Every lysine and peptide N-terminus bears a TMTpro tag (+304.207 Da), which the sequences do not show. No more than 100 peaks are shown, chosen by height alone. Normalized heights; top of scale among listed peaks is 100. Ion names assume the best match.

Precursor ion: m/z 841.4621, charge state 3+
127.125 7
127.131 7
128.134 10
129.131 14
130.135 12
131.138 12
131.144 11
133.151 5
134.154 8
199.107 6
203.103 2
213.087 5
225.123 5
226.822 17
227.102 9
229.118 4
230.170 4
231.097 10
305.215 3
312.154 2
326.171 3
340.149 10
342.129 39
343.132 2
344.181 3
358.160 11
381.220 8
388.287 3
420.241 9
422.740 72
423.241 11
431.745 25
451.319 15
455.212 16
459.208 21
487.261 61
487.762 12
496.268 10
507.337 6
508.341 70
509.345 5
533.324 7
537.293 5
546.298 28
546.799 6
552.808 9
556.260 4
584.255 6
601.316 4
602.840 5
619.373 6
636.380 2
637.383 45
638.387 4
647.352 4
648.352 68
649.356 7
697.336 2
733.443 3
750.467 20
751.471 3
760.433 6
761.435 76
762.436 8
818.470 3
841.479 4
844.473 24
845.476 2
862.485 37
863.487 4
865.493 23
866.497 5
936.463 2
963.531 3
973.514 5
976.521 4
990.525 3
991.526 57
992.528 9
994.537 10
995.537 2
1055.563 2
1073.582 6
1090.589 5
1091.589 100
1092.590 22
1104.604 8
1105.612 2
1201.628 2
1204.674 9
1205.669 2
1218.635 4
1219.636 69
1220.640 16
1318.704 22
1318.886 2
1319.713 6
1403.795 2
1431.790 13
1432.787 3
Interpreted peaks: 451.319 is y1 +K; 508.341 is y2 +G; 637.383 is y3 +E; 750.467 is y4 +L; 865.493 is y5 +D; 994.537 is y6 +E; 1091.589 is y7 +P; 546.298 is y7^2+; 1204.674 is y8 +L; 602.840 is y8^2+; 420.241 is b1 +D; 533.324 is b2 +L; 648.352 is b3 +D; 761.435 is b4 +I; 862.485 is b5 +T; 991.526 is b6 +E; 1104.604 is b7 +L; 1219.636 is b8 +D; 1318.704 is b9 +V; 1431.790 is b10 +L; 619.373 is y3-H2O; 733.443 is y4-NH3; 976.521 is y6-H2O; 1073.582 is y7-H2O; 537.293 is y7-H2O^2+; 844.473 is b5-H2O; 973.514 is b6-H2O; 1201.628 is b8-H2O; 963.531 is a6; 1403.795 is a10; 199.107 is PE-CO internal; 203.103 is TE-CO internal; 213.087 is TE-H2O internal; 227.102 is PE internal; 229.118 is LD internal; 231.097 is TE internal; 326.171 is ITE-H2O internal; 340.149 is ELD-H2O internal; 342.129 is PED internal; 344.181 is ITE internal; 358.160 is ELD internal; 455.212 is LPED internal; 459.208 is DITE internal; 584.255 is PEDLE internal; 305.215 is whole tag; 127.125 is reporter; 127.131 is reporter; 128.134 is reporter; 129.131 is reporter; 130.135 is reporter; 131.138 is reporter; 131.144 is reporter; 133.151 is reporter; 134.154 is reporter; 343.132 is PED internal M+1; 509.345 is y2 M+1; 546.799 is y7^2+ M+1; 638.387 is y3 M+1; 649.356 is b3 M+1; 751.471 is y4 M+1; 762.436 is b4 M+1; 845.476 is b5-H2O M+1; 863.487 is b5 M+1; 866.497 is y5 M+1; 992.528 is b6 M+1; 995.537 is y6 M+1; 1092.590 is y7 M+1; 1105.612 is b7 M+1; 1205.669 is y8 M+1; 1220.640 is b8 M+1; 1319.713 is b9 M+1; 1432.787 is b10 M+1
Top hit: DLDITELDVLPEDLEGK
Probability correct: 99%
Mods: only the fixed ones; Calculated mass: 2521.3660 Da; Mass error: -0.6 ppm; Matched intensity: 79%; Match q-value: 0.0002; Protein match: DNA-directed RNA polymerase subunit beta (rpoB, Q6MJ09); Taxon: Bdellovibrio bacteriovorus; Neutral mass: 2521.364 Da; Residues whose order the peaks leave open: none

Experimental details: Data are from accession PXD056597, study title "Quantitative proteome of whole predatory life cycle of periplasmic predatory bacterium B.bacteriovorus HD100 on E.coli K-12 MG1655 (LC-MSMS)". The origin of the sample is Bdellovibrio bacteriovorus HD100. Sample details: strain: HD100 and K-12 MG1655; material: cell pellet; genotype: wild type; medium: Ca/HEPES buffer. Protease: trypsin. Spectra were acquired on Orbitrap Fusion Lumos.